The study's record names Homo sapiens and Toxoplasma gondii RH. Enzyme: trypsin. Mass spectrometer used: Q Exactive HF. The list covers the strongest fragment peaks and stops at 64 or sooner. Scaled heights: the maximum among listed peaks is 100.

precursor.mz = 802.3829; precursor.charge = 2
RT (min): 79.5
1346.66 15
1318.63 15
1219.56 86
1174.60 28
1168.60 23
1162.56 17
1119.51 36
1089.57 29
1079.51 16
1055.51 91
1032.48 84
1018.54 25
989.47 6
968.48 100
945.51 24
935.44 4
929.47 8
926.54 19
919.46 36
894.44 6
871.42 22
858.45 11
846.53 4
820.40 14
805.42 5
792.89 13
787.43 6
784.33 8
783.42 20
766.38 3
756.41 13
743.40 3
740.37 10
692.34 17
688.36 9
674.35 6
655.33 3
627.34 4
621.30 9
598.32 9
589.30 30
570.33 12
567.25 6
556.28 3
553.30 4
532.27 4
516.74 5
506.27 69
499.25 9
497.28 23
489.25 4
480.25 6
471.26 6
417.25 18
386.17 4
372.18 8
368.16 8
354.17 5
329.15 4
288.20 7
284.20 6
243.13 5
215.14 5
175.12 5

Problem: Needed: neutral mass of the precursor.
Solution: It comes to 1602.751 Da, via (m/z − 1.00728) × 2.

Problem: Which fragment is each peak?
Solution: 175.12: y1 +R, 621.30: y5, 692.34: y6 +A, 820.40: y7 +Q, 935.44: y8 +D, 1032.48: y9 +P, 516.74: y9²⁺, 1119.51: y10 +S, 243.13: b2 +EL, 372.18: b3 +E, 756.41: y7-CH4SO, 968.48: y9-CH4SO, 1168.60: y11-CH4SO, 354.17: b3-H2O, 894.44: b8-H2O, 215.14: a2

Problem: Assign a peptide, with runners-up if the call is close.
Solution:
1. ELELSPDQAAEM(+15.99)VR (prob. 90%)
Another precursor seems to contribute: LSPETQSAIEQEIR, 2+, precursor 800.91. Ions: 288.20: y2, 417.25: y3, 674.35: y5, 787.43: y6, 945.51: y8, 1174.60: y10